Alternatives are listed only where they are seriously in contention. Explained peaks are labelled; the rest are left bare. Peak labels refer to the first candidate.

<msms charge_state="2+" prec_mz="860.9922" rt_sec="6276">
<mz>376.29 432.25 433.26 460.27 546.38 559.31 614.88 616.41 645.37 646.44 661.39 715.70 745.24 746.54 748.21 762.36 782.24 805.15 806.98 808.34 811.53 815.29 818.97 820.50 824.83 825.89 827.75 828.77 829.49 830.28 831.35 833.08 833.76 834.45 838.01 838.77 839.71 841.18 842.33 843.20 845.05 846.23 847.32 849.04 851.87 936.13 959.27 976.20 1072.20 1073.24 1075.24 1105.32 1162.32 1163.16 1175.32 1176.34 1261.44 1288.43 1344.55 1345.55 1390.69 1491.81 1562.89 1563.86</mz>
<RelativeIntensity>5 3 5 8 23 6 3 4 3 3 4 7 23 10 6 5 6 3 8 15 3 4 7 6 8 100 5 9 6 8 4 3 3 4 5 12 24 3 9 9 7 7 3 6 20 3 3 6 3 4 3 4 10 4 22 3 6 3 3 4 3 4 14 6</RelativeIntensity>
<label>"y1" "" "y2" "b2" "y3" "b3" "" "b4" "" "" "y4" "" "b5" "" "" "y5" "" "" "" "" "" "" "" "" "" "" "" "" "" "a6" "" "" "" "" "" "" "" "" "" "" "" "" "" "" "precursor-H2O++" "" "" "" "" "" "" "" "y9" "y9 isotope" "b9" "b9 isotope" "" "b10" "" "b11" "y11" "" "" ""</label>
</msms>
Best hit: [TMT6plex]-TEVGEITTDLGK[TMT6plex], probability 0.99
Formula: C69[13C]8H131N15[15N]2O26
Monoisotopic mass: 1719.9660 Da
Error: +2.2 ppm
Protein: FACT complex subunit SPT16 (SUPT16H, Q9Y5B9)
Residues: 742-753
Neutral mass: 1719.970 Da
Peptide ends: one end was not made by the enzyme
Order taken from the database: I6-T7

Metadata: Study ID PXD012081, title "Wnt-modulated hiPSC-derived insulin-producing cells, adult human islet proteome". This sample is of Homo sapiens origin. Sample conditions: run type: fraction series; material: hiPSC-derived pancreatic endocrine cells and adult pancreatic islets (mixed in TMT pool); extract: basic pH reversed-phase peptide fraction. Proteins were subjected to digestion with trypsin. Instrument = Orbitrap Fusion; fragmentation = CID. Low-resolution MS/MS; allow 0.5 m/z on fragment masses.